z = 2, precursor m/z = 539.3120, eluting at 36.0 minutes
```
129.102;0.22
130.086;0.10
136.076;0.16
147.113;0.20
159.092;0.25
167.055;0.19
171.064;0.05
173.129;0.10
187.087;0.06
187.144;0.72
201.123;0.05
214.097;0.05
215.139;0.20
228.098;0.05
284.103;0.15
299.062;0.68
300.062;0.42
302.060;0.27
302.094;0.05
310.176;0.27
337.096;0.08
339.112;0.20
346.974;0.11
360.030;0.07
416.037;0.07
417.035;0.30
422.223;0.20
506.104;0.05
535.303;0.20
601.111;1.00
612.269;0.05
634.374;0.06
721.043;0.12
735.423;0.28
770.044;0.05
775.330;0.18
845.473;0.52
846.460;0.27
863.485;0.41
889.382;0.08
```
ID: TLQTVLSTSK (confident)
Mods: none
Chemical formula: C46H84N12O17
Theoretical neutral mass: 1076.6077 Da
Mass error: +1.6 ppm
Share of listed intensity explained: 40%
Source protein: Chaperone protein ClpB1 (PF3D7_0816600, Q8IB03)
Protein positions: 238-247
Residues the ladder does not order: T1-L2, S7-S9
Marked peaks: 129.102 is y1-H2O, 130.086 is y1-NH3, 147.113 is y1, 187.144 is a2, 215.139 is b2, 422.223 is y4, 535.303 is y5, 634.374 is y6, 735.423 is y7, 845.473 is y8-H2O, 846.460 is y8-NH3, 863.485 is y8

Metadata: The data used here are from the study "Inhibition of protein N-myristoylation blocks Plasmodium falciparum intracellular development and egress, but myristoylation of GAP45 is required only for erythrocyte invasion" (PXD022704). The sample originates from Plasmodium falciparum 3D7. Sample details: strain: 3D7; material: schizont-stage parasites (saponin-lysed infected erythrocytes); treatment: vehicle (DMSO); time: 11 hours labelling, 34 to 45 hours post-invasion; medium: RPMI 1640 with Albumax II; extract: YnMyr-labelled proteins, neutravidin enriched. Enzymatic digestion was performed using trypsin. Spectra from Q Exactive.